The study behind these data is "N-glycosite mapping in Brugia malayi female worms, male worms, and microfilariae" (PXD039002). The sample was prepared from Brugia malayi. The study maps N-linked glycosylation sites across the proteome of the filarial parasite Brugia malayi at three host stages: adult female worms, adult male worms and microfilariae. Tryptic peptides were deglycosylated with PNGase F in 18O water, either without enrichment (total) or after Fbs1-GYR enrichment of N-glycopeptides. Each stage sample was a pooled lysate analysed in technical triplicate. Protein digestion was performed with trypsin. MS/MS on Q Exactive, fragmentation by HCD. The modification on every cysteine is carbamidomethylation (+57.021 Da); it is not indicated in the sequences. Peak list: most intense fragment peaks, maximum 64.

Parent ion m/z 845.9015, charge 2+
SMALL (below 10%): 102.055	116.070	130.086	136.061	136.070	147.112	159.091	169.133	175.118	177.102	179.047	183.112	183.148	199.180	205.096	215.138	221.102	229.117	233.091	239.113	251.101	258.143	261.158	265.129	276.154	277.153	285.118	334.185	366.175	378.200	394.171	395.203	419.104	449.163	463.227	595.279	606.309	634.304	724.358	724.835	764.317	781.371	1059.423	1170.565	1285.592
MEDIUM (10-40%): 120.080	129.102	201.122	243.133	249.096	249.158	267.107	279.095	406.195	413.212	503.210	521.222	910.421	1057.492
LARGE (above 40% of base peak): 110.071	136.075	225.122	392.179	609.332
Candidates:
1. (+42.01)-SLYDIFGEDPVHEK 0.99
Calculated monoisotopic mass: 1689.7886 Da
Error: -0.1 ppm
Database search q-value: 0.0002
From protein: Splicing factor 45 (bma-rbm-17, A0A0K0JF59)
Location: 2-15
Taxon: Brugia malayi
Order not fixed by the main ion series: S1-L2, G7-E8, P10-V11
Peak labels: 136.075 imm Y | 225.122 b2-H2O | 392.179 internal LYD | 110.071 imm H | 609.332 y5 | 413.212 y3 | 1057.492 y9 | 910.421 y8 | 521.222 b4 | 120.080 imm F | 267.107 internal HE | 243.133 b2 | 249.158 internal LY-CO | 406.195 b3 | 279.095 internal YD | 201.122 internal DI-CO | 503.210 b4-H2O | 249.096 internal HE-H2O | 129.102 y1-H2O | 634.304 b5 | 258.143 y2-H2O | 1285.592 y11 | 239.113 internal HE-CO | 378.200 a3 | 277.153 internal LY | 276.154 y2 | 334.185 internal PVH | 147.112 y1 | 1170.565 y10 | 251.101 internal YD-CO | 781.371 b6 | 463.227 internal PVHE | 205.096 internal FG | 366.175 internal VHE | 395.203 y3-H2O | 724.358 y6 | 215.138 a2 | 261.158 internal IF | 102.055 a1 | 130.086 y1-NH3 | 229.117 internal DI | 724.835 y12²⁺ | 606.309 a5 | 449.163 internal FGED | 177.102 internal FG-CO